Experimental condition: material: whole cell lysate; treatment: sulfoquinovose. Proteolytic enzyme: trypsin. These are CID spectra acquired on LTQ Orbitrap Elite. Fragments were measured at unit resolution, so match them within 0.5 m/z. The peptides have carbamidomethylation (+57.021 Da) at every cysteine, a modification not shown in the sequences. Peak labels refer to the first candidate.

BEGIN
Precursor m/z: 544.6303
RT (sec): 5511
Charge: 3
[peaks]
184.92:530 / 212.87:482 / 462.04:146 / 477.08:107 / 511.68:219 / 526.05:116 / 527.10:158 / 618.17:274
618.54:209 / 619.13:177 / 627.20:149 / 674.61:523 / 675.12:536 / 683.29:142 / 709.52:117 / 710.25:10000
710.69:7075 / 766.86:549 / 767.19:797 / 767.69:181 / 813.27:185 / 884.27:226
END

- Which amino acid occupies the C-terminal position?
  Lysine [K].

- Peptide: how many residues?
  It has 14 residues.

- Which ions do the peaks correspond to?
  y10²⁺ = 618.17 | y12²⁺ = 710.25 | y13²⁺ = 767.19 | y13³⁺ = 511.68 | b2 = 212.87 | a2 = 184.92

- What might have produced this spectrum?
  * VIALNAFLDDIYHK (0.99)

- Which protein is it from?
  Circularly permuted ATP-grasp type 2 domain-containing protein (B5P46_28390, A0A4V2ITN4, Rhizobium leguminosarum), residues 88 to 101; number of other genes with the same peptide: 16.

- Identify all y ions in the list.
  y10, y12 and y13.

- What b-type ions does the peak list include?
  b2.

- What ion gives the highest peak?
  The ion y12²⁺ accounts for m/z 710.25: the last 12 residues (ALNAFLDDIYHK), charge 2+.